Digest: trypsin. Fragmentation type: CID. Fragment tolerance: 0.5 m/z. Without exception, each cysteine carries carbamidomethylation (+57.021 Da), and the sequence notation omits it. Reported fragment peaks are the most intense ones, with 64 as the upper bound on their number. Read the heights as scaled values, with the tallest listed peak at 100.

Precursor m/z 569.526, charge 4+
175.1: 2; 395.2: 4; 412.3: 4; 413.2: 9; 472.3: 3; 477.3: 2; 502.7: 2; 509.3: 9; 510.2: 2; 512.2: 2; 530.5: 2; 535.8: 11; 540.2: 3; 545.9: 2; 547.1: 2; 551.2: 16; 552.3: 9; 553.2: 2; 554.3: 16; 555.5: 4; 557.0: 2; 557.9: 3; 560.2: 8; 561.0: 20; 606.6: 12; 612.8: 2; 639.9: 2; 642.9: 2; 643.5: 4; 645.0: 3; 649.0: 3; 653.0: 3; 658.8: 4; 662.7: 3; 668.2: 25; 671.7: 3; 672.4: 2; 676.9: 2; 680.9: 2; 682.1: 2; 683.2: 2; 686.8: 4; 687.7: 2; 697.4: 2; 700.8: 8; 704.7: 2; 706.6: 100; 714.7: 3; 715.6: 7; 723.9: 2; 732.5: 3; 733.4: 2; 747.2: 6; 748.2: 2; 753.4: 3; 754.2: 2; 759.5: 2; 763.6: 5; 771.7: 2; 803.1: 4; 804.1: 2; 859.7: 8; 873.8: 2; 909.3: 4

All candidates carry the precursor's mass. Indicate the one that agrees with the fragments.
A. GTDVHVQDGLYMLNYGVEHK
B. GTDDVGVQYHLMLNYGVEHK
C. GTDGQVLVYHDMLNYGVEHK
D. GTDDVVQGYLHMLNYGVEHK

Final answer: C, GTDGQVLVYHDMLNYGVEHK. Matched b and y ions per candidate: 10 for A, 8 for B, 18 for C and 8 for D.

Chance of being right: 0.99
Annotation: 706.6 [y18+++ or b13-H2O++], 668.2 [y17+++], 551.2 [y5-H2O], 606.6 [y15+++], 535.8 [b10++ or y13+++], 413.2 [y3], 658.8 [b12++], 395.2 [y3-H2O], 732.5 [y6], 540.2 [b6-H2O], 733.4 [y6 isotope]